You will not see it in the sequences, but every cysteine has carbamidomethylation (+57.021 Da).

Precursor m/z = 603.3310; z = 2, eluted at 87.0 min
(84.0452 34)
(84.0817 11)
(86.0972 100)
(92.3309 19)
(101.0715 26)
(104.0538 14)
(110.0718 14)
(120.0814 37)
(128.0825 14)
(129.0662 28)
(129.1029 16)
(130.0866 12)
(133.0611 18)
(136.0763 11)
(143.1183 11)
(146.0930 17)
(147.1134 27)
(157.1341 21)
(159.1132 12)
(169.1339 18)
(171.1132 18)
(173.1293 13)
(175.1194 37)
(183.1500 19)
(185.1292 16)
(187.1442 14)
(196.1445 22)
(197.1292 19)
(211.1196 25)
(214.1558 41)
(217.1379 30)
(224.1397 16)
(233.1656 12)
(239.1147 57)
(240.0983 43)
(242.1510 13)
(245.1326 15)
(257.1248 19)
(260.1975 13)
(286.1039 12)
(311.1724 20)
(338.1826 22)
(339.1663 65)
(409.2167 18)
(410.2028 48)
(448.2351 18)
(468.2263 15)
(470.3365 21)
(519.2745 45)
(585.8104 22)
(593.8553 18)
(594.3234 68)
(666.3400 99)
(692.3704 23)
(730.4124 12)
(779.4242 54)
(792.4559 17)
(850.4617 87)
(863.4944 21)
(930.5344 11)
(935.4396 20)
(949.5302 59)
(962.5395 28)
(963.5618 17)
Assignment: QQVALFAAAMR (confident)
PTMs: none
Chemical formula: C53H88N16O14S
Theoretical neutral mass: 1204.6387 Da
Intensity explained: 58%
Precursor neutral mass: 1204.647 Da
Residues whose order the peaks leave open: A8-M10
Explained peaks:
Q-NH3 immonium: 84.05
L/I immonium: 86.10
a1+: 101.07
M immonium: 104.05
F immonium: 120.08
int. VA-CO: 143.12
int. AL-CO: 157.13
int. VA: 171.11
y1+: 175.12
int. AL: 185.13
b2-H2O+: 239.11
b2-NH3+: 240.10
b2+: 257.12
b3-H2O+: 338.18
b3-NH3+: 339.17
b4-H2O+: 409.22
b4-NH3+: 410.20
y4+: 448.24
y5+: 519.27
p-H2O++: 594.32
y6+: 666.34
y7+: 779.42
y8+: 850.46
y9+: 949.53

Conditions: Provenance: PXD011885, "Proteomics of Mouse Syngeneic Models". The sample was taken from Mus musculus. Sample conditions: strain: EL4; tumor type: T cell lymphoma; extract: membrane-enriched fraction. Proteins were digested with trypsin. Note that the data were acquired on Q Exactive with HCD fragmentation.